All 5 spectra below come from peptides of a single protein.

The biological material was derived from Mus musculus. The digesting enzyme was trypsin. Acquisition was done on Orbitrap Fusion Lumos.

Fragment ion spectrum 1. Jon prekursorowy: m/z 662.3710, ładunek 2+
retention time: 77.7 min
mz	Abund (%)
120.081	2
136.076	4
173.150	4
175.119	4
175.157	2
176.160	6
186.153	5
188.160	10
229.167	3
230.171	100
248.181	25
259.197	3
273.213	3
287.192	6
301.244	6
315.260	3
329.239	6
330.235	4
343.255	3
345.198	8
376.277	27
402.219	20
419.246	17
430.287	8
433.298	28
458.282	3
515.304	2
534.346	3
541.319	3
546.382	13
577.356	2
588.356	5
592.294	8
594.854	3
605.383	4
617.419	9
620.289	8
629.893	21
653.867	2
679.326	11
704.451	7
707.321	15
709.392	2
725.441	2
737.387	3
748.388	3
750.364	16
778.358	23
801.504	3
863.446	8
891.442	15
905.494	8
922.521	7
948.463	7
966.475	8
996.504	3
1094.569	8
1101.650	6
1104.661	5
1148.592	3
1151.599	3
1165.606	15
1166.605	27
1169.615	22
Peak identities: 376.277 y1; 433.298 y2; 546.382 y3; 617.419 y4; 704.451 y5; 922.521 y6; 287.192 b1; 402.219 b2; 620.289 b3; 707.321 b4; 778.358 b5; 891.442 b6; 948.463 b7; 905.494 y6-NH3; 259.197 a1; 592.294 a3; 679.326 a4; 750.364 a5; 863.446 a6; 230.171 whole tag
Candidates: {"(tmt)-GDW(diox)SALGK(tmt)": "probable"}

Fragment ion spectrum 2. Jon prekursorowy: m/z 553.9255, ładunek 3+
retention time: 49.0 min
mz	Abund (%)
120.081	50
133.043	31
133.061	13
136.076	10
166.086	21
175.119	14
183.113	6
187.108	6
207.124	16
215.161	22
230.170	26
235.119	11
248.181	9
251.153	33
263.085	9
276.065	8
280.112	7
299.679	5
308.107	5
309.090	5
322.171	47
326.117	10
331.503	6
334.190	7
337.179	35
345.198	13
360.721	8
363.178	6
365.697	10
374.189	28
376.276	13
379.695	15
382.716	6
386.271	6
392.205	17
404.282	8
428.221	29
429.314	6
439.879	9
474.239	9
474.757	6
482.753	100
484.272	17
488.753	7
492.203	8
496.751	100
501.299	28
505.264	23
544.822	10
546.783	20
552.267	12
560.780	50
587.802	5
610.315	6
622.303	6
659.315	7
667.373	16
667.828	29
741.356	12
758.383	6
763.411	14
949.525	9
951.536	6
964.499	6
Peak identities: 166.086 y1; 326.117 y2; 386.271 b1; 501.299 b2; 251.153 b2++; 299.679 b3++; 758.383 b4; 379.695 b4++; 428.221 b5++; 496.751 b6++; 560.780 b7++; 610.315 b8++; 667.828 b9++; 308.107 y2-H2O; 484.272 b2-NH3; 741.356 b4-NH3; 552.267 b7-NH3++; 659.315 b9-NH3++; 363.178 PHQ internal; 492.203 PC(cam)PH internal; 120.081 Imm-F; 133.043 Imm-C(cam); 230.170 whole tag
Candidates: {"(tmt)-RDPC(cam)PHQVDC(cam)F": "secure"}

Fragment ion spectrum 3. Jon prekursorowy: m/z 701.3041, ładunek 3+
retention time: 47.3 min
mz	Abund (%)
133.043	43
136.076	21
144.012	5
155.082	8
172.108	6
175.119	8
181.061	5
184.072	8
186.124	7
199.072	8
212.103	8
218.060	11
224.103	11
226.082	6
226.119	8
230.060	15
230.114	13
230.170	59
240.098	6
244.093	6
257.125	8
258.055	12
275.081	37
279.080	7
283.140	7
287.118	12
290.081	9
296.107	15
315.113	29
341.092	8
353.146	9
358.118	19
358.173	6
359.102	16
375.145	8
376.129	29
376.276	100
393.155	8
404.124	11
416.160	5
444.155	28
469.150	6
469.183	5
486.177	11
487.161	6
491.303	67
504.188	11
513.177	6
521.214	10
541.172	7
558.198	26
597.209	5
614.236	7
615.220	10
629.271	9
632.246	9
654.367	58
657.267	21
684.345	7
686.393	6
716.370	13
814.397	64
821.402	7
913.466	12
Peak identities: 376.276 y1; 491.303 y2; 654.367 y3; 814.397 y4; 913.466 y5; 275.081 b2; 376.129 b3; 504.188 b4; 632.246 b5; 258.055 b2-NH3; 358.118 b3-H2O; 359.102 b3-NH3; 486.177 b4-H2O; 487.161 b4-NH3; 614.236 b5-H2O; 615.220 b5-NH3; 133.043 a1; 155.082 PG internal; 212.103 TQ-H2O internal; 218.060 GC(cam) internal; 226.082 EN-H2O internal; 226.119 QP internal; 230.114 TQ internal; 244.093 EN internal; 257.125 QQ internal; 283.140 QPG internal; 290.081 C(cam)E internal; 315.113 PGC(cam) internal; 358.173 TQQ internal; 404.124 C(cam)EN internal; 444.155 PGC(cam)E internal; 558.198 PGC(cam)EN internal; 657.267 PGC(cam)ENV internal; 136.076 Imm-Y; 230.170 whole tag
Candidates: {"C(cam)NTQQPGC(cam)ENVC(cam)YDK(tmt)": "secure"}

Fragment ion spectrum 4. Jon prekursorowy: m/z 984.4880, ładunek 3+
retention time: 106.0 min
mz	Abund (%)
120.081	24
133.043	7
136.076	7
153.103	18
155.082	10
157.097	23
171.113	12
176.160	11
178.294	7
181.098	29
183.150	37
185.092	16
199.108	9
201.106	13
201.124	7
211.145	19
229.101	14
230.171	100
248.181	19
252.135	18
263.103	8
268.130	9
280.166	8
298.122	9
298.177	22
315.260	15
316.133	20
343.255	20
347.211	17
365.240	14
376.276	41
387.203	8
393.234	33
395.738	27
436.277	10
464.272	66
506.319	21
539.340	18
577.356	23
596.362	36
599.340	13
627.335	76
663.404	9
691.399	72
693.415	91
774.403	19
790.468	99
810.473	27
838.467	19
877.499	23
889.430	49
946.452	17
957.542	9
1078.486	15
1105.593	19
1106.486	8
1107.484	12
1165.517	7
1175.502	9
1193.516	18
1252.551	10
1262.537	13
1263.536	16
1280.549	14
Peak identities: 376.276 y1; 539.340 y2; 596.362 y3; 693.415 y4; 347.211 y4++; 790.468 y5; 395.738 y5++; 877.499 y6; 1105.593 y8; 393.234 b1; 464.272 b2; 627.335 b3; 774.403 b4; 889.430 b5; 946.452 b6; 1106.486 b7; 1193.516 b8; 1280.549 b9; 1175.502 b8-H2O; 1262.537 b9-H2O; 365.240 a1; 436.277 a2; 599.340 a3; 1078.486 a7; 1165.517 a8; 1252.551 a9; 155.082 PG internal; 157.097 SP-CO internal; 171.113 PT-CO internal; 181.098 PT-H2O internal; 183.150 PL-CO internal; 185.092 SP internal; 199.108 PT internal; 201.106 PM-CO internal; 201.124 LS internal; 211.145 PL internal; 229.101 PM internal; 252.135 PPG internal; 263.103 FN(deam) internal; 280.166 PLS-H2O internal; 298.122 SPM-H2O internal; 298.177 PLS internal; 316.133 SPM internal; 120.081 Imm-F; 133.043 Imm-C(cam); 136.076 Imm-Y; 230.171 whole tag; 1263.536 b9-H2O isotope
Candidates: {"(tmt)-YAYFN(deam)GC(cam)SSPTAPLSPMSPPGYK(tmt)": "secure"}

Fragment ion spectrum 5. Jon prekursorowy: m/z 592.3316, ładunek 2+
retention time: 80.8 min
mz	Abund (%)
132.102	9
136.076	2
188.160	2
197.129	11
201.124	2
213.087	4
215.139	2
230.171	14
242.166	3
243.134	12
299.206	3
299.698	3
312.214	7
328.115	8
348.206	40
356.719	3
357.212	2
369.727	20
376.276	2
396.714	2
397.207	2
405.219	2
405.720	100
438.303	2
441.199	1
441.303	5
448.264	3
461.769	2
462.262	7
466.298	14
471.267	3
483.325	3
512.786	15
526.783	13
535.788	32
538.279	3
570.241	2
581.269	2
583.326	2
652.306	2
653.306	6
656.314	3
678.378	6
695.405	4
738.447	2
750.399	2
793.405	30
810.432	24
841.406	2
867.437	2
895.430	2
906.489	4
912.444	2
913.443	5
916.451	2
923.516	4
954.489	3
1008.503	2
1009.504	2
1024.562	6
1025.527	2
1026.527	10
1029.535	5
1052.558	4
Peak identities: 132.102 y1; 483.325 b2; 695.405 b4; 348.206 b4++; 810.432 b5; 405.720 b5++; 923.516 b6; 462.262 b6++; 1052.558 b7; 526.783 b7++; 243.134 y2-H2O; 466.298 b2-NH3; 678.378 b4-NH3; 793.405 b5-NH3; 396.714 b5-H2O++; 397.207 b5-NH3++; 906.489 b6-NH3; 1024.562 a7; 583.326 precursor-H2O++; 213.087 PD internal; 328.115 PDD internal; 441.199 PDDL internal; 570.241 PDDLE internal; 230.171 whole tag
Candidates: {"(tmt)-PRPDDLEI": "probable"}

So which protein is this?
Gap junction alpha-1 protein (Gja1, P23242).

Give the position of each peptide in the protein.
GDWSALGK (2-9), CNTQQPGCENVCYDK (54-68), RDPCPHQVDCF (189-199), YAYFNGCSSPTAPLSPMSPPGYK (265-287), PRPDDLEI (375-382).

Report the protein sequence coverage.
Coverage 17% (65/382 residues).